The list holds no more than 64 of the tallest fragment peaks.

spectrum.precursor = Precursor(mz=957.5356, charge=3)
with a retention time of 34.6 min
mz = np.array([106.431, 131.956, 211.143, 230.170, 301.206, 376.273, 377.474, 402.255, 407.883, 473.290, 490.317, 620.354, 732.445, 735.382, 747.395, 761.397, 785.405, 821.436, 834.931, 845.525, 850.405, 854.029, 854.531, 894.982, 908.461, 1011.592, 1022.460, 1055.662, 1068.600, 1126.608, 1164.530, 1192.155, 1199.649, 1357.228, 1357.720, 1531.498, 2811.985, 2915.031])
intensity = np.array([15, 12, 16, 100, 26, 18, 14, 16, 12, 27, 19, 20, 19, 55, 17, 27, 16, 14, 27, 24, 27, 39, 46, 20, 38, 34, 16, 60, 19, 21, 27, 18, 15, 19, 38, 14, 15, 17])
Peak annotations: 376.273 y1 | 490.317 y2 | 732.445 y4 | 845.525 y5 | 1055.662 y7 | 854.029 y10++ | 1068.600 y14++ | 1199.649 y16++ | 301.206 b1 | 402.255 b2 | 473.290 b3 | 620.354 b4 | 735.382 b5 | 850.405 b6 | 1164.530 b9 | 761.397 b10++ | 834.931 b11++ | 908.461 b12++ | 211.143 internal PL | 230.170 whole tag | 854.531 y10++ M+1
Potential peptides:
  [TMT6plex]-ATAFN[Deamidated]DQADK[TMT6plex]FFPLIELNK[TMT6plex] - firm
Modifications: a TMT 6/10/11-plex tag on the N-terminus, deamidation on N5, a TMT 6/10/11-plex tag on K10 and a TMT 6/10/11-plex tag on K19
Calculated monoisotopic mass: 2869.5834 Da
Precursor error: +0.5 ppm
Intensity explained: 68%
Cleavages seen: 14 of 18
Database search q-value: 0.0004
From protein: Replication protein A 70 kDa DNA-binding subunit (RPA1, Q5ZJJ2)
Position in protein: 232-250
Protein's organism: Gallus gallus

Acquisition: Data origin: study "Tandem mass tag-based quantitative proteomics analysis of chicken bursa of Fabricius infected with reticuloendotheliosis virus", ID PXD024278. Organism: Gallus gallus. Sample conditions: strain: specific-pathogen-free chicken; material: bursa of Fabricius; fraction: 5. The proteins had been digested by trypsin. Note that the data were acquired on Q Exactive Plus with HCD fragmentation.